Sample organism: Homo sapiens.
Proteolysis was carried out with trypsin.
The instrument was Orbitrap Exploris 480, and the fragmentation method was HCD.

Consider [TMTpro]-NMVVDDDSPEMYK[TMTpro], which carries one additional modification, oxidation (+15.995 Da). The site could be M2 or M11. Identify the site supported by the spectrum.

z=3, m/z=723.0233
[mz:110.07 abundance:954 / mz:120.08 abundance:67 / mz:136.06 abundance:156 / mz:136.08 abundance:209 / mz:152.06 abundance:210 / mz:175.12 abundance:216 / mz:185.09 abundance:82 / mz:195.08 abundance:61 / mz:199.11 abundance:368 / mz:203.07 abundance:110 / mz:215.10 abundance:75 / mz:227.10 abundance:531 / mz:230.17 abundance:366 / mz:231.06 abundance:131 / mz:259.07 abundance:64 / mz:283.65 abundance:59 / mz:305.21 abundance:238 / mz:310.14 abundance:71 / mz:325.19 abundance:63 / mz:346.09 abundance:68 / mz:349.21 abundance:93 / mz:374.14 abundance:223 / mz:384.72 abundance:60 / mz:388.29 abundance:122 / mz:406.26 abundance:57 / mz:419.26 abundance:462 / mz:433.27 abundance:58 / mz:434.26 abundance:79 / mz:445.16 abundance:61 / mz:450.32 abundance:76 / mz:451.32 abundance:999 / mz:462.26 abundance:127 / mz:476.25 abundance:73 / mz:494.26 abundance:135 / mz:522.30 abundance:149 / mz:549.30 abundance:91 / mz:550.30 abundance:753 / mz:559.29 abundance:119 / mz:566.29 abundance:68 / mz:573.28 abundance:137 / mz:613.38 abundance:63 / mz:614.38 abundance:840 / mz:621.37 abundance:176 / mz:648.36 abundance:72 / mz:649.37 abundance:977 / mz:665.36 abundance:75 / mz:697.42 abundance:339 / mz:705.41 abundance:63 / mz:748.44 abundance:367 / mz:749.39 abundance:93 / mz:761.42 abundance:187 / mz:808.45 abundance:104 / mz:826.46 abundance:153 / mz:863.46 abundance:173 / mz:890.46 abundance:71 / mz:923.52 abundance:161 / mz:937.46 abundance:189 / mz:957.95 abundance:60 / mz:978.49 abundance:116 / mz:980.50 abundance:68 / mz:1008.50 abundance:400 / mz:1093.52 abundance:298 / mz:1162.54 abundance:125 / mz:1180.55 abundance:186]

b2 at 550.30, b3 at 649.37 and b4 at 748.44 can be explained by M11 but not by M2. Modification site M11, peptide [TMTpro]-NMVVDDDSPEM[Oxidation]YK[TMTpro].

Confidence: secure
Annotated peaks:
136.08  immonium Y
185.09  int. SP
199.11  int. PE-28
203.07  int. DS
215.10  int. VD
227.10  int. PE
231.06  int. DD
305.21  tag ion
346.09  int. DDD
374.14  int. PEM[Oxidation]
419.26  b1
445.16  int. VDDD
451.32  y1
462.26  y5-64^2+
494.26  y5^2+
522.30  a2
550.30  b2
614.38  y2
621.37  a3
649.37  b3
697.42  y3-64
748.44  b4
761.42  y3
826.46  y4-64
863.46  b5
890.46  y4
923.52  y5-64
978.49  b6
1093.52  b7
1162.54  b8-18
1180.55  b8